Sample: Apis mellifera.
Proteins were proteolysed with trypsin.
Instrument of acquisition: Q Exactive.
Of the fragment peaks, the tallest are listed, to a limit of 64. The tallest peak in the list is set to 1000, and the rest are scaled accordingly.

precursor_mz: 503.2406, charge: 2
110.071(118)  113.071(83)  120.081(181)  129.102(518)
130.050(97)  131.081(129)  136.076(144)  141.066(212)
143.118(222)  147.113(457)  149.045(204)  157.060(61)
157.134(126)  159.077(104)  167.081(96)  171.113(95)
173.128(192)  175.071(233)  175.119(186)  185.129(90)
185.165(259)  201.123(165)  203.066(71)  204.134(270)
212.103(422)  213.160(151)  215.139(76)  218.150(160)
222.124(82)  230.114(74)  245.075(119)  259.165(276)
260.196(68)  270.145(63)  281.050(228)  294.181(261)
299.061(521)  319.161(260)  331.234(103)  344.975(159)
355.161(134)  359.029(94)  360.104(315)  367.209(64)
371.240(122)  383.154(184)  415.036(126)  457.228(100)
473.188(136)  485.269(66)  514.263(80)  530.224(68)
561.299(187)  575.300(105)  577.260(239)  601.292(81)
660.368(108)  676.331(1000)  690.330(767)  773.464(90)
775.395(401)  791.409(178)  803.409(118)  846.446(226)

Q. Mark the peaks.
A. {"129.102": "y1-H2O", "147.113": "y1", "175.071": "a2", "201.123": "y2-NH3", "203.066": "b2", "218.150": "y2", "331.234": "y3", "575.300": "y5", "690.330": "y6", "803.409": "y7"}

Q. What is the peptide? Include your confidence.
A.
* DSIDEDIAK - 99%

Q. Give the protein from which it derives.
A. Calnexin isoform X1 (552528, A0A7M7GL57), residues 71 to 79.

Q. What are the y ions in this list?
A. y1, y2, y3, y5, y6 and y7.

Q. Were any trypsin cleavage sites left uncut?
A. It has none.